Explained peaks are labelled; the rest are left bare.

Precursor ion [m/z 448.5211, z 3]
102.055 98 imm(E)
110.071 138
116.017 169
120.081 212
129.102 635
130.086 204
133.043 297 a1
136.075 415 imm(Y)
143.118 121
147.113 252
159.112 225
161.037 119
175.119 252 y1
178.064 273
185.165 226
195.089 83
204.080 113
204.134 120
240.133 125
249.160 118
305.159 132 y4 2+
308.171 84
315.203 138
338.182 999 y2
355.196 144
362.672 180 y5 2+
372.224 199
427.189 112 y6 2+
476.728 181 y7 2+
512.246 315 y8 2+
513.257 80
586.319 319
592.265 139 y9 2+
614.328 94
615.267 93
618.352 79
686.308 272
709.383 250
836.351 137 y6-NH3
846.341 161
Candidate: C(cam)C(cam)AVEDRDYR
Certainty: 99%
Error: +1.5 ppm
Share of listed intensity explained: 39%
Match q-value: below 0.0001
Organism: Mytilus edulis

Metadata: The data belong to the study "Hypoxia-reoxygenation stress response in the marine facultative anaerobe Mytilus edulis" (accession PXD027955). Source species: Mytilus edulis. Sample conditions: material: digestive gland mitochondria; extract: phosphoprotein enrichment; treatment: normoxic control. The proteins underwent trypsin digestion. Data were collected on Q Exactive.